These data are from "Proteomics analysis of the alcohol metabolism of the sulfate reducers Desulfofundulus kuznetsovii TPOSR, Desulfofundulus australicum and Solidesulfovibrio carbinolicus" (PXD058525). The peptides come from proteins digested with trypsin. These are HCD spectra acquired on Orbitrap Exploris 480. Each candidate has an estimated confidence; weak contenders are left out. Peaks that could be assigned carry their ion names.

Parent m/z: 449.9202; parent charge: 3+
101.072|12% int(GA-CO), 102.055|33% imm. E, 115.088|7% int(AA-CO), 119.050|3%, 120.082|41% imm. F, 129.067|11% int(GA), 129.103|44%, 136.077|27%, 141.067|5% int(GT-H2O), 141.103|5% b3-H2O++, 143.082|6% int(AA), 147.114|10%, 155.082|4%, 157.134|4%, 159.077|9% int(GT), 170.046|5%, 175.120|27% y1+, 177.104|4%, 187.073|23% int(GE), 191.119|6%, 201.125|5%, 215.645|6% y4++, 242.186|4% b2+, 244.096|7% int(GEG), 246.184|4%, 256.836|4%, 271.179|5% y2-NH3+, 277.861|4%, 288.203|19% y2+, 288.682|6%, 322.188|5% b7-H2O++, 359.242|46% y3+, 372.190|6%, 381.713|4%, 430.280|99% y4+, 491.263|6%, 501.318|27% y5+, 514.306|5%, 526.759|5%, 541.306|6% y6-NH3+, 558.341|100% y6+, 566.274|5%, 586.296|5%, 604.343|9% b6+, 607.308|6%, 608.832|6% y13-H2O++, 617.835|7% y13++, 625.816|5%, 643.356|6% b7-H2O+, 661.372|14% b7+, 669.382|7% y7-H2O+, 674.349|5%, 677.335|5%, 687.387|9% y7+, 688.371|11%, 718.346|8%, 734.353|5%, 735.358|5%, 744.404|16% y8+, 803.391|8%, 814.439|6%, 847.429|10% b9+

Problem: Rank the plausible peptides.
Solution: IKGTGFGEGAAALR 99%

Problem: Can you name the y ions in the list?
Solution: y1, y2, y3, y4, y5, y6, y7, y8 and y13.